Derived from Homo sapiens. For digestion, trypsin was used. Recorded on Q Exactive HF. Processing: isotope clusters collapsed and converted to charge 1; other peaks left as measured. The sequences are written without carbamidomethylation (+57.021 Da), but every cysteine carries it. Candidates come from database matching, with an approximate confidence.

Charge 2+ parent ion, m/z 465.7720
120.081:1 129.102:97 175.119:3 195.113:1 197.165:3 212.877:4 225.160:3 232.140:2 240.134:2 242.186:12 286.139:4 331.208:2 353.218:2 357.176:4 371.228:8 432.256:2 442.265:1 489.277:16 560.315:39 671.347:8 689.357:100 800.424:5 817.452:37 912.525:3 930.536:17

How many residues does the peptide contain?
9 residues.

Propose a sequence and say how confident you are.
LKEAGTVGR
ID confidence: 0.99

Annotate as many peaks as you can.
y7 (689.357); y6 (560.315); y8 (817.452); p (930.536); y5 (489.277); b2 (242.186); y7-H2O (671.347); b3 (371.228); y8-NH3 (800.424); y1 (175.119); b2-NH3 (225.160); y2 (232.140); y3 (331.208); y4 (432.256); b3-H2O (353.218); b4 (442.265)